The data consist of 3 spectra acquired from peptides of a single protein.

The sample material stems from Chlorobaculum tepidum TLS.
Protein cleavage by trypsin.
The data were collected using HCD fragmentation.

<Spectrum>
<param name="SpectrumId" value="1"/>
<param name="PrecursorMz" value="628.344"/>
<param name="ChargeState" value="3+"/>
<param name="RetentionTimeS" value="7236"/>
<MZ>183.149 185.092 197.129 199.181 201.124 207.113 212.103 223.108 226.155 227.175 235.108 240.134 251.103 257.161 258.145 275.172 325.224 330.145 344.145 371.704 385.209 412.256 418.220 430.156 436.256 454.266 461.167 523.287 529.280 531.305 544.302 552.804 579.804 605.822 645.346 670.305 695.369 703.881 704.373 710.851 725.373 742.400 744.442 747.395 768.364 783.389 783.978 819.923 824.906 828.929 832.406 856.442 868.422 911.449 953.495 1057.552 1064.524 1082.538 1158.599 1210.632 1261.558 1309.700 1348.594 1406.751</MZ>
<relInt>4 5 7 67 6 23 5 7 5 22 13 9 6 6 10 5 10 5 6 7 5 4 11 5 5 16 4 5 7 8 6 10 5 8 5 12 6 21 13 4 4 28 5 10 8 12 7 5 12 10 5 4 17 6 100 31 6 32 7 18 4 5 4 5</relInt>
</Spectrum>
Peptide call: LIYSPVKEPNPNLGWR
Match probability: 99%
Not ruled out: -
Explained peaks:
| m/z | ion |
|---|---|
| 185.092 | int(SP) |
| 197.129 | int(PV) |
| 199.181 | a2+ |
| 212.103 | int(PN) |
| 223.108 | int(YS-CO) |
| 227.175 | b2+ |
| 240.134 | int(KE-H2O) |
| 251.103 | int(YS) |
| 258.145 | int(KE) |
| 325.224 | int(PVK) |
| 371.704 | y6++ |
| 412.256 | int(SPVK) |
| 418.220 | y3+ |
| 454.266 | int(PVKE) |
| 531.305 | y4+ |
| 605.822 | y10++ |
| 645.346 | y5+ |
| 695.369 | y12-NH3++ |
| 703.881 | y12++ |
| 725.373 | y6-NH3+ |
| 742.400 | y6+ |
| 747.395 | y13++ |
| 819.923 | y14-H2O++ |
| 828.929 | y14++ |
| 856.442 | y7+ |
| 953.495 | y8+ |
| 1064.524 | y9-H2O+ |
| 1082.538 | y9+ |
| 1210.632 | y10+ |
| 1309.700 | y11+ |
| 1406.751 | y12+ |

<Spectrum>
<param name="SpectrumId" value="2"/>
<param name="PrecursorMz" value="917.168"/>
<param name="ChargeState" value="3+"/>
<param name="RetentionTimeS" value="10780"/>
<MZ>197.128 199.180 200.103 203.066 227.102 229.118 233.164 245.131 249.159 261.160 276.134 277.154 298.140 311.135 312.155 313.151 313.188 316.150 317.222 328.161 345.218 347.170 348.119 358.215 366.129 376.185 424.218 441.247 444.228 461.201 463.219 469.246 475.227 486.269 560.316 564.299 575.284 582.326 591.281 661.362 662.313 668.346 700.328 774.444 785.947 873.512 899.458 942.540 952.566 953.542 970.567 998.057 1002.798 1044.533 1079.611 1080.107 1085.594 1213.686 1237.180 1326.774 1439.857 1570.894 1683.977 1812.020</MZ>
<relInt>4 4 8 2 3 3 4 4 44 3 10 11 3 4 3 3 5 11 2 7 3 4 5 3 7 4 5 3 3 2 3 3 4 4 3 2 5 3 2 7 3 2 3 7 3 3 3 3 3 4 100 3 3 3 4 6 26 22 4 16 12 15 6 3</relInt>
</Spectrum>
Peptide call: LYSDLFQAQIMLLKDPVLTGNITR
Match probability: 99%
Not ruled out: -
Explained peaks:
| m/z | ion |
|---|---|
| 197.128 | int(PV) |
| 200.103 | int(QA) |
| 203.066 | int(SD) |
| 229.118 | int(DL) |
| 233.164 | int(LF-CO) |
| 245.131 | int(IM) |
| 249.159 | a2+ |
| 261.160 | int(LF) |
| 276.134 | int(FQ) |
| 277.154 | b2+ |
| 298.140 | int(SDL-H2O) |
| 312.155 | int(DPV) |
| 313.188 | int(AQI) |
| 316.150 | int(SDL) |
| 328.161 | int(QAQ) |
| 347.170 | int(FQA) |
| 348.119 | int(YSD-H2O) |
| 358.215 | int(IML) |
| 366.129 | int(YSD) |
| 376.185 | int(DLF) |
| 441.247 | int(QAQI) |
| 444.228 | int(AQIM) |
| 461.201 | b4-H2O+ |
| 463.219 | int(SDLF) |
| 475.227 | int(FQAQ) |
| 486.269 | y4-NH3+ |
| 560.316 | y5+ |
| 582.326 | int(PVLTGN) |
| 661.362 | y6+ |
| 774.444 | y7+ |
| 785.947 | y14++ |
| 873.512 | y8+ |
| 953.542 | y9-NH3+ |
| 970.567 | y9+ |
| 1079.611 | y19++ |
| 1080.107 | y19++ isotope |
| 1085.594 | y10+ |
| 1213.686 | y11+ |
| 1237.180 | y22++ |
| 1326.774 | y12+ |
| 1439.857 | y13+ |
| 1570.894 | y14+ |
| 1683.977 | y15+ |

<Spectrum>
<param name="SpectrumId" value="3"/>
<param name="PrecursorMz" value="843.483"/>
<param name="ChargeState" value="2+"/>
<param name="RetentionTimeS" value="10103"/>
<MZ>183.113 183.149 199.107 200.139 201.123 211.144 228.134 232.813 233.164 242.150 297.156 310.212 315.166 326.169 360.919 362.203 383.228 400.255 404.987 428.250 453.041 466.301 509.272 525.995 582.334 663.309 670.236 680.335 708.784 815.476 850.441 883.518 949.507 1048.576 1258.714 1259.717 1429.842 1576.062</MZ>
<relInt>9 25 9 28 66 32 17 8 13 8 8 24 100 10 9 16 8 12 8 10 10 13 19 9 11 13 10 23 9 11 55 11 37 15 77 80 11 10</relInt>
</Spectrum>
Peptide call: SLNIPIVVGLGNFSQK
Match probability: 99%
Not ruled out: -
Explained peaks:
| m/z | ion |
|---|---|
| 183.113 | b2-H2O+ |
| 183.149 | int(IP-CO) |
| 200.139 | int(LN-CO) |
| 201.123 | b2+ |
| 211.144 | int(IP) |
| 228.134 | int(LN) |
| 297.156 | b3-H2O+ |
| 310.212 | int(PIV) |
| 315.166 | b3+ |
| 362.203 | y3+ |
| 400.255 | a4+ |
| 428.250 | b4+ |
| 466.301 | int(PIVVG) |
| 509.272 | y4+ |
| 663.309 | y6-NH3+ |
| 680.335 | y6+ |
| 850.441 | y8+ |
| 949.507 | y9+ |
| 1048.576 | y10+ |
| 1258.714 | y12+ |
| 1259.717 | y12+ isotope |

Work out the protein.
Phosphoenolpyruvate-protein phosphotransferase (ptsI, Q8KFW6).

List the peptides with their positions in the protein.
LYSDLFQAQIMLLKDPVLTGNITR (99-122), SLNIPIVVGLGNFSQK (225-240), LIYSPVKEPNPNLGWR (370-385).

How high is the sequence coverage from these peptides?
A total of 56 of 599 residues (9%).